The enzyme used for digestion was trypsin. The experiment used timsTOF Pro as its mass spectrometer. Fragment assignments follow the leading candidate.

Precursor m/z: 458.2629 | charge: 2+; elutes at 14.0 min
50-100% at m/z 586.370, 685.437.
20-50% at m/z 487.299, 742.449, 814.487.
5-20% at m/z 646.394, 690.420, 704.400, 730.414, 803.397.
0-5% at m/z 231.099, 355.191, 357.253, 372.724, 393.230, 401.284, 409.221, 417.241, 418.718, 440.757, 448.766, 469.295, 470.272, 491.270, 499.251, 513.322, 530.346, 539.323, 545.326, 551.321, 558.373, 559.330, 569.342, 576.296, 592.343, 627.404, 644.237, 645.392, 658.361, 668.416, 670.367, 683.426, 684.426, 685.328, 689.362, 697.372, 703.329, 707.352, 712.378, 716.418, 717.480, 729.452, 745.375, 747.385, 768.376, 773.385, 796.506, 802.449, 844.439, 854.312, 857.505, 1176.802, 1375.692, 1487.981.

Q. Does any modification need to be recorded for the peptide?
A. Modifications to report: none.

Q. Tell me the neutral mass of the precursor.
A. The value is 914.511 Da, the product of (m/z − 1.00728) and 2.

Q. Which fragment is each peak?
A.
487.30,y4
586.37,y5
685.44,y6
814.49,y7
231.10,b2
470.27,y4-NH3
569.34,y5-NH3
668.42,y6-NH3

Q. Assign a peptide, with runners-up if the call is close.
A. {"TEVVQALR": 0.90}

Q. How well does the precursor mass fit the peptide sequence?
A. Referenced to the computed m/z of 458.2665, the error is -7.9 ppm.

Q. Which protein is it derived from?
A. Myosin protein (AM587_10005487, W2JS35), residues 1013 to 1020; number of other genes with the same peptide: 1.

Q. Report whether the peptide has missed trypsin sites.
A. None.

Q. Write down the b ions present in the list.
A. b2.